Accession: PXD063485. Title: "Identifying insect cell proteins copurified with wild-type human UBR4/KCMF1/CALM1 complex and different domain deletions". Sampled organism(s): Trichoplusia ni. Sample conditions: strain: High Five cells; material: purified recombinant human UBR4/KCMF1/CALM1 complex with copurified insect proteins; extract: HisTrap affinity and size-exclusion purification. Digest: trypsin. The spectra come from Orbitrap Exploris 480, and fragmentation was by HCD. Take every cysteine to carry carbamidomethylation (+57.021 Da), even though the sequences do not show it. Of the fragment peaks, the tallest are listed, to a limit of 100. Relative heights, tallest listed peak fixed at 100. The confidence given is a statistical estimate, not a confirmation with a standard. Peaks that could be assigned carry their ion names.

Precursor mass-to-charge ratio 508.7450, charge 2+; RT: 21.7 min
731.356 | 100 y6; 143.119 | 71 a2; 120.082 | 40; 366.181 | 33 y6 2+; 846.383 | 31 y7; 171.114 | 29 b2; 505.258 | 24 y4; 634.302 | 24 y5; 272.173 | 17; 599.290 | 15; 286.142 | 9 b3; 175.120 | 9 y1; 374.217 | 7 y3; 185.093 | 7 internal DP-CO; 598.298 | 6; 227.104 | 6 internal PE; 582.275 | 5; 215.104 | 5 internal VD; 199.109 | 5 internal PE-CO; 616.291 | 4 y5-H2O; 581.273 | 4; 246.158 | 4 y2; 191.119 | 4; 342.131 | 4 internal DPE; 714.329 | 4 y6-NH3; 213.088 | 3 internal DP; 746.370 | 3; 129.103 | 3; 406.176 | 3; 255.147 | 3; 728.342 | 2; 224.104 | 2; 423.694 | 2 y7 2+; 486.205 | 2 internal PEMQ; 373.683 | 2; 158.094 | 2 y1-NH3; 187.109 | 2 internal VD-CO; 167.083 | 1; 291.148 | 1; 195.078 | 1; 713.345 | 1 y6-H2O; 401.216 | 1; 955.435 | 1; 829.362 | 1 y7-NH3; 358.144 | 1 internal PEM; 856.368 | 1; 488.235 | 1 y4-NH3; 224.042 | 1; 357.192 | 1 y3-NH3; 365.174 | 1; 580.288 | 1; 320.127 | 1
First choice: AVDPEMQAR
Match probability: 0.99
Formula: C41H69N13O15S
Bond coverage: 7 of 8
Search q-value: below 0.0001
Protein: Ankyrin repeat domain-containing protein 17 isoform X1 (LOC113496677, A0A7E5VUF2)
Observed mass: 1015.475 Da
Order taken from the database: A1-V2